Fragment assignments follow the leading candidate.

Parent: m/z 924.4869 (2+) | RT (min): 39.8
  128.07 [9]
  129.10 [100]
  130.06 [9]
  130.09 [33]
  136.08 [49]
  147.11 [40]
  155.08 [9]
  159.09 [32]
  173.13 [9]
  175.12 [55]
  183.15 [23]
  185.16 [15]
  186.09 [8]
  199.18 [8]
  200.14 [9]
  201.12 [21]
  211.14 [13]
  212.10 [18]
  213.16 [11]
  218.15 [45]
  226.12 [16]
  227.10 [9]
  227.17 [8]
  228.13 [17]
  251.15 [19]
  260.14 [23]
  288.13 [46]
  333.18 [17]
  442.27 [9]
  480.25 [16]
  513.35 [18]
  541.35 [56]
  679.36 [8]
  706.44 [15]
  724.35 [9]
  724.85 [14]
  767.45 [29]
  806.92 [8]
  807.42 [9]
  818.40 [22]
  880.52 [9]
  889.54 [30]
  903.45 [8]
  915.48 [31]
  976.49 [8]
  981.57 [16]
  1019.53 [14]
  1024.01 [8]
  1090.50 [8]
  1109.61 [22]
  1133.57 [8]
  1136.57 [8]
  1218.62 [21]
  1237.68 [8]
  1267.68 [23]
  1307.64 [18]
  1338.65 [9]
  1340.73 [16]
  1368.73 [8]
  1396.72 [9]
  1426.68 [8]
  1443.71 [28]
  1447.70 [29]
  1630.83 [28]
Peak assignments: 147.11 y1 +K, 218.15 y2 +A, 333.18 y3 +D, 480.25 y4 +F, 1307.64 y11, 442.27 b4, 541.35 b5 +V, 767.45 b7 +PE, 880.52 b8 +L, 981.57 b9 +T, 1237.68 b11 +QQ, 1368.73 b12 +M, 1630.83 b14 +FD, 129.10 y1-H2O, 130.09 y1-NH3, 200.14 y2-H2O, 201.12 y2-NH3, 513.35 a5, 1340.73 a12, 915.48 p-H2O^2
Possible sequences:
#1 RALTVPELTQQMFDAK [high]
Monoisotopic mass: 1846.9611 Da; Mass error: -1.0 ppm; Intensity explained: 42%; Cleavages seen: 10 of 15; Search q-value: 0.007; Specificity: one end was not made by the enzyme

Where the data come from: Sample conditions: organism: marine metagenome; material: seawater viral concentrate; extract: exoproteins 10 kDa to 0.2 µm, TCA/acetone precipitated. Peptides were generated by digestion with trypsin. Acquired on Q Exactive with HCD.